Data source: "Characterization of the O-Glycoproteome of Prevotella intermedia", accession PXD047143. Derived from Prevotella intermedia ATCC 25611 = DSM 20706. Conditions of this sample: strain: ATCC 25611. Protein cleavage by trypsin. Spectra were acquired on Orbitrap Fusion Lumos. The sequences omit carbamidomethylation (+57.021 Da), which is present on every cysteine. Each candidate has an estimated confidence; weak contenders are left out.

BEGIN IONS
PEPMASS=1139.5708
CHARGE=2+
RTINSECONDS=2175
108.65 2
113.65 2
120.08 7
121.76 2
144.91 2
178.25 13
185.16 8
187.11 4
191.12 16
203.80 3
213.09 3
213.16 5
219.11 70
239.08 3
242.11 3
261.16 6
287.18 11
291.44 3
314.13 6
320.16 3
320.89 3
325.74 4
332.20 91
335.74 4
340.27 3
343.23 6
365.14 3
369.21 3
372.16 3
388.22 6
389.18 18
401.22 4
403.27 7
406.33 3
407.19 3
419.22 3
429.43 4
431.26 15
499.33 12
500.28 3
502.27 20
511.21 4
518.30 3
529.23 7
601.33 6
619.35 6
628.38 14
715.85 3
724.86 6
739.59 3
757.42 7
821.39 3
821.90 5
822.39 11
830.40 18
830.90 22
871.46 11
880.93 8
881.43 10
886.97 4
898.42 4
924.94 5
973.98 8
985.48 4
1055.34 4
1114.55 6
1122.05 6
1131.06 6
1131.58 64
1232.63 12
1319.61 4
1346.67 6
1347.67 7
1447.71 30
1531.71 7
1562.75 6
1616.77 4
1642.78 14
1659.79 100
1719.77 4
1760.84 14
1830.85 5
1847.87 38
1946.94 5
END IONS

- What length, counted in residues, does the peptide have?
  Its length is 20 residues.

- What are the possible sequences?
  AFLVSTPDTNTPYNEERPVK
Match probability: 0.99
Could also be: nothing close

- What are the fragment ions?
  120.08 imm F, 185.16 int LV-CO, 187.11 int VS, 191.12 a2, 213.09 int PD, 213.16 int LV, 219.11 b2, 261.16 int FL, 314.13 int TPD, 332.20 b3, 343.23 y3, 403.27 a4, 431.26 b4, 499.33 y4, 500.28 b5-H2O, 518.30 b5, 529.23 int PDTNT, 601.33 b6-H2O, 619.35 b6, 628.38 y5, 715.85 y12-NH3++, 757.42 y6, 821.39 y14-H2O++, 830.40 y14++, 830.90 y14++ 13C, 871.46 y7, 880.93 y15++, 881.43 y15++ 13C, 973.98 y17++, 1114.55 y9-NH3, 1131.06 precursor-NH3++, 1131.58 y9, 1232.63 y10, 1346.67 y11, 1347.67 y11 13C, 1447.71 y12, 1562.75 y13, 1642.78 y14-NH3, 1659.79 y14, 1760.84 y15, 1830.85 y16-NH3, 1847.87 y16, 1946.94 y17

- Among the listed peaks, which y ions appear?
  y3, y4, y5, y6, y7, y9, y10, y11, y12, y13, y14, y15, y16 and y17.